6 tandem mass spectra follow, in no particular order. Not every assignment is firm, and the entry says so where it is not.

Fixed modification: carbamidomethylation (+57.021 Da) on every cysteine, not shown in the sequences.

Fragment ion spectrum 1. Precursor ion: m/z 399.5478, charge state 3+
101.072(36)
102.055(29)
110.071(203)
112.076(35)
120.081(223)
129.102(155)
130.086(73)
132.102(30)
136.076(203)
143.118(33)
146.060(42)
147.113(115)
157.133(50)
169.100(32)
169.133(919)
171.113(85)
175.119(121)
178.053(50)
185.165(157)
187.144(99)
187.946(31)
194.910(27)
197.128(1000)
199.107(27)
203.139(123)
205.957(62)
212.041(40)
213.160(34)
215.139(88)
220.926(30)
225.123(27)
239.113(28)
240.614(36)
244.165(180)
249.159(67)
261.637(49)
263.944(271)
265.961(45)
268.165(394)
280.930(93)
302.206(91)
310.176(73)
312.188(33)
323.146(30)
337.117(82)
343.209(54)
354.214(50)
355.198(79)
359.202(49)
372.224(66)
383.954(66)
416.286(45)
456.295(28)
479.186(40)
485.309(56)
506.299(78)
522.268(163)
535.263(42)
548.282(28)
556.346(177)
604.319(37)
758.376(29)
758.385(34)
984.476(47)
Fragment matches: 147.113 = y1 +K; 310.176 = y2 +Y; 506.299 = y4 +PV; 758.385 = y6 +HD; 984.476 = y8 +PE; 213.160 = b2 +LV; 129.102 = y1-18; 130.086 = y1-17; 185.165 = a2; 102.055 = imm E; 110.071 = imm H; 136.076 = imm Y
Peptide: LVPEHDPVYK
Estimated confidence: fair

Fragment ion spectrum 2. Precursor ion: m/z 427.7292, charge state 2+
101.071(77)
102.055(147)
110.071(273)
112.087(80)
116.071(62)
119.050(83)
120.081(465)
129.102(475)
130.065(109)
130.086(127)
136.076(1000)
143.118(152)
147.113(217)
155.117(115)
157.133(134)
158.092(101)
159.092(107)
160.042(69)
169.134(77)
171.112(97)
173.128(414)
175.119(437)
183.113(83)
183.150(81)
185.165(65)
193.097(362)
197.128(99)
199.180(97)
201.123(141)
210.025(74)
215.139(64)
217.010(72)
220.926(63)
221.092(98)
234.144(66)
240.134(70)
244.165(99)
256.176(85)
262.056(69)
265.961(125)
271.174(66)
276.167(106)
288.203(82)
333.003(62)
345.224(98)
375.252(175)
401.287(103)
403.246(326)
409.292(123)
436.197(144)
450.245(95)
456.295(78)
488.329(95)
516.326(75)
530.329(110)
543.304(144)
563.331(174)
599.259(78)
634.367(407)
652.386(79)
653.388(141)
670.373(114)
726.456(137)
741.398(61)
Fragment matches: 175.119 = y1 +R; 450.245 = y3 +QF; 563.331 = y4 +L; 634.367 = y5 +A; 221.092 = b2 +GY; 158.092 = y1-17; 193.097 = a2; 101.071 = imm Q; 112.087 = imm R-17; 120.081 = imm F; 136.076 = imm Y
Peptide: GYALQFR
Estimated confidence: tentative

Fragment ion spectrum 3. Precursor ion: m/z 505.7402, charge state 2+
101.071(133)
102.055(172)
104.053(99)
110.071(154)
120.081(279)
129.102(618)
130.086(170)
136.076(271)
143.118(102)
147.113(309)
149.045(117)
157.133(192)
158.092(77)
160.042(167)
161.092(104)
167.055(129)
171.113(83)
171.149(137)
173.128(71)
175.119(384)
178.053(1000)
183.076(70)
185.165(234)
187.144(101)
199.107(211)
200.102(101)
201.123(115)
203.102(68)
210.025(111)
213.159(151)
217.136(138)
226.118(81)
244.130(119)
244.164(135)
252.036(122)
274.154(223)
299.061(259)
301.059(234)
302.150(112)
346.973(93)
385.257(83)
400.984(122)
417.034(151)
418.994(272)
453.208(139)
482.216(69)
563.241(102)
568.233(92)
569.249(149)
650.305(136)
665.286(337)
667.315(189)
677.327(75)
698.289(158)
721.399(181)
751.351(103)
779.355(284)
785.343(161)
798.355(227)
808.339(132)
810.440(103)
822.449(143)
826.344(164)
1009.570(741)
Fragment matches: 175.119 = y1 +R; 482.216 = y3 +FC; 569.249 = y4 +S; 698.289 = y5 +E; 826.344 = y6 +Q; 158.092 = y1-17; 808.339 = y6-18; 157.133 = a2; 101.071 = imm Q; 102.055 = imm E; 120.081 = imm F
Peptide: ALQESFCR
Estimated confidence: good
Modifications: only the fixed ones
Calculated mass: 1009.4651 Da
Precursor error: +0.7 ppm
Bond coverage: 5 of 7
Residues the ladder does not order: A1-L2, F6-C7

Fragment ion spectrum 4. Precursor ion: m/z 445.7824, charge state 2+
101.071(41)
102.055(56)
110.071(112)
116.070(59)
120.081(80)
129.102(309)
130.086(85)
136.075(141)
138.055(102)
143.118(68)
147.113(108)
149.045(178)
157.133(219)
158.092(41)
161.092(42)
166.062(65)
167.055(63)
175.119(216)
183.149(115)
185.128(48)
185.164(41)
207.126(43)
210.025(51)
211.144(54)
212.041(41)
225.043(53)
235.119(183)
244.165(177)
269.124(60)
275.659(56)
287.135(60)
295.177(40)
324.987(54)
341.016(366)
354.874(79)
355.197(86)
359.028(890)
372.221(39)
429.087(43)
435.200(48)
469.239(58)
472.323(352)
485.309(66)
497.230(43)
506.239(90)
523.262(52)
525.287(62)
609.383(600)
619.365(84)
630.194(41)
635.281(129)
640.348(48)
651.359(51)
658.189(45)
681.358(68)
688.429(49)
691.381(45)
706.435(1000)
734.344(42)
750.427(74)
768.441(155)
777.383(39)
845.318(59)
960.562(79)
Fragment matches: no assignments
Peptide: no peptide assigned

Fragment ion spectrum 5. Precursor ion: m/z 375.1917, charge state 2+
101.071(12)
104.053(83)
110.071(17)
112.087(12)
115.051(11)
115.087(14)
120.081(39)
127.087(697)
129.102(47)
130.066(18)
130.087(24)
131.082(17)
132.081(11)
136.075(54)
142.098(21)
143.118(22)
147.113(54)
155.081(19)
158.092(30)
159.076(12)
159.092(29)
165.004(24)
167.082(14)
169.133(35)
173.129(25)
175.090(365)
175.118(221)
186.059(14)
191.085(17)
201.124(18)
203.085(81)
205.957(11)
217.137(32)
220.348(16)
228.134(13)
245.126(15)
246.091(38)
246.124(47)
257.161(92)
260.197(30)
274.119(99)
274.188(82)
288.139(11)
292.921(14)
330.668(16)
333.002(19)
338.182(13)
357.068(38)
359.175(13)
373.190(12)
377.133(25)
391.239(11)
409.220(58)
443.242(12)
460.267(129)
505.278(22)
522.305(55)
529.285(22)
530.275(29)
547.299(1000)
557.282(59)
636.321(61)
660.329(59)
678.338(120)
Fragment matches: 175.118 = y1 +R; 274.188 = y2 +V; 547.299 = y5 +AMA; 678.338 = y6 +M; 203.085 = b2 +AM; 274.119 = b3 +A; 158.092 = y1-17; 257.161 = y2-17; 530.275 = y5-17; 175.090 = a2; 246.124 = a3; 373.190 = internal AMAV; 104.053 = imm M; 112.087 = imm R-17
Peptide: AMAMAVR
Estimated confidence: tentative

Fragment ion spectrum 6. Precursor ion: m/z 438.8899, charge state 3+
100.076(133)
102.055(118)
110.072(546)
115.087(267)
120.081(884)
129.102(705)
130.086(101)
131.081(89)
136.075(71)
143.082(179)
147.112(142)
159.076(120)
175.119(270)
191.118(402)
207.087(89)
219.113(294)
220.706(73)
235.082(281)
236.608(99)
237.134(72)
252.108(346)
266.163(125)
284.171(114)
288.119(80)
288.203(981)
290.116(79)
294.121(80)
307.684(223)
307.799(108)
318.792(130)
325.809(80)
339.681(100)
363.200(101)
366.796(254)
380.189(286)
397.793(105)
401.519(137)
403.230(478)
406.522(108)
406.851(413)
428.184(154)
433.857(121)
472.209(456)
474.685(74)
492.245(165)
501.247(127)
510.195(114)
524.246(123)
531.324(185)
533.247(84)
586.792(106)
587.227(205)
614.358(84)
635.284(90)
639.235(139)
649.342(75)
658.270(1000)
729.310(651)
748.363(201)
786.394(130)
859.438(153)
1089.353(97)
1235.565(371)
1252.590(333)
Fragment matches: 147.112 = y1 +K; 284.171 = y2 +H; 649.342 = y5 +EHV; 786.394 = y6 +H; 586.792 = y10^2+; 143.082 = b2 +AA; 129.102 = y1-18; 130.086 = y1-17; 266.163 = y2-18; 115.087 = a2; 102.055 = imm E; 110.072 = imm H
Peptide: AASAEVHEHVHK
Estimated confidence: good
Modifications: none
Calculated mass: 1313.6476 Da
Precursor error: +0.2 ppm
Bond coverage: 5 of 11
Residues the ladder does not order: S3-V6, E8-V10

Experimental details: The protease here was trypsin. Multiply charged fragments may be listed at their singly charged m/z, since the data were charge-deconvoluted.